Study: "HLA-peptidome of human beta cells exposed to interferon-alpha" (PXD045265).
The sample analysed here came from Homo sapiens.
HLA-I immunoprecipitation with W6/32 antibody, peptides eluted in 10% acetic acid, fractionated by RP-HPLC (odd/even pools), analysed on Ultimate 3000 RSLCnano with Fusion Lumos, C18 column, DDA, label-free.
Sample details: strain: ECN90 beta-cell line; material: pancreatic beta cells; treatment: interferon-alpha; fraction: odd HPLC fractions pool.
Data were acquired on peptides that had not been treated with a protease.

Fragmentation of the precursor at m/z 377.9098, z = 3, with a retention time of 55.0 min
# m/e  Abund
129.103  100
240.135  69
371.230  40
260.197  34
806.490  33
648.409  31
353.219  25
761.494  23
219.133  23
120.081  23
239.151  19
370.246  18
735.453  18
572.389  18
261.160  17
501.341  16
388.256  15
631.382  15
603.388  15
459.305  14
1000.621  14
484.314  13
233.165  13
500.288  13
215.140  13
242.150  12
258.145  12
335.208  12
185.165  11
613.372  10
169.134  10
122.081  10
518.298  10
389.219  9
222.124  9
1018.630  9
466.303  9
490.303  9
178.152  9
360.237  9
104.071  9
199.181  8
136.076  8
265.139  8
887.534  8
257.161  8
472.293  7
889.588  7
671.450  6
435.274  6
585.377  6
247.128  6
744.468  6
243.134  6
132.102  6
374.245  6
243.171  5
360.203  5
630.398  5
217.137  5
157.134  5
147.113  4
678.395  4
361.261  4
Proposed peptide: LEKLFLQKI
Est. probability: 0.99
Could also be: n/a
PTMs: none | Chemical formula: C55H94N12O13 | Monoisotopic mass: 1130.7063 Da | Precursor mass error: +1.1 ppm | Share of listed intensity explained: 41% | Order taken from the database: none
Peak identities:
immonium F: 120.081
y1: 132.102
a2: 215.140
b2: 243.134
y2-NH3: 243.171
y2: 260.197
b3-H2O: 353.219
y3-H2O: 370.246
b3: 371.230
internal LFL: 374.245
y3: 388.256
internal FLQ: 389.219
b4-H2O: 466.303
b4: 484.314
y4: 501.341
internal EKLF: 518.298
a5: 603.388
b5-H2O: 613.372
b5: 631.382
y5: 648.409
b6: 744.468
y6: 761.494
y7: 889.588
b8: 1000.621
y8: 1018.630